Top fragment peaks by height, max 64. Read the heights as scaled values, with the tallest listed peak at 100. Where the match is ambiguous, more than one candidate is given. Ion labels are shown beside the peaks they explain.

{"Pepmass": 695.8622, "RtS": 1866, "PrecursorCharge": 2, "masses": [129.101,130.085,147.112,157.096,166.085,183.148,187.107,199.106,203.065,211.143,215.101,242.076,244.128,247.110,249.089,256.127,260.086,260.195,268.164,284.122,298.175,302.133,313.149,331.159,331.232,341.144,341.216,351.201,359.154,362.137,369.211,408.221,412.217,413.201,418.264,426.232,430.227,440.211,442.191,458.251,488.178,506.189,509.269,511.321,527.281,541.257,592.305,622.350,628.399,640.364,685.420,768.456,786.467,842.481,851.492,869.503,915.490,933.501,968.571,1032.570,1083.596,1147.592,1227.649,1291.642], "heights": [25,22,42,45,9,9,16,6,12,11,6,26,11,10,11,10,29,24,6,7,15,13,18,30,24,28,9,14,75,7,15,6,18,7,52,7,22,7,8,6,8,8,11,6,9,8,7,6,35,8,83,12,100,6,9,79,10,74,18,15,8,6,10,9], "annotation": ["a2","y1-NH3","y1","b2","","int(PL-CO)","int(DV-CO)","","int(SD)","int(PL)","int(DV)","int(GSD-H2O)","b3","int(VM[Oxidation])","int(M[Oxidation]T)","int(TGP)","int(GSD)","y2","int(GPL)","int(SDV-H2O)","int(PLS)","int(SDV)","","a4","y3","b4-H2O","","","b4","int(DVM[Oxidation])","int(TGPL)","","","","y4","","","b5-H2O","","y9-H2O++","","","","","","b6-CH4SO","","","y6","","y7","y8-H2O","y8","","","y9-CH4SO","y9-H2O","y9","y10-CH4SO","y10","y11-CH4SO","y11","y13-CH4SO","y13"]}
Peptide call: VGSDVM[Oxidation]TGPLSAIK (confident, 99%)
Modifications: oxidation on M6; Molecular formula: C59H103N15O21S; Precursor mass error: -5.4 ppm; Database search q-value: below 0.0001; Organism: Flavobacterium johnsoniae; Order not fixed by the main ion series: P9-L10

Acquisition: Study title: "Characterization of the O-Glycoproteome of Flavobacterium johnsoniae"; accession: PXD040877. Taxon: Flavobacterium johnsoniae UW101. The sample: strain: UW101; material: soluble fraction; extract: SDS-PAGE gel bands, trypsin digest. Digested with trypsin. The experiment used Orbitrap Fusion Lumos as its mass spectrometer.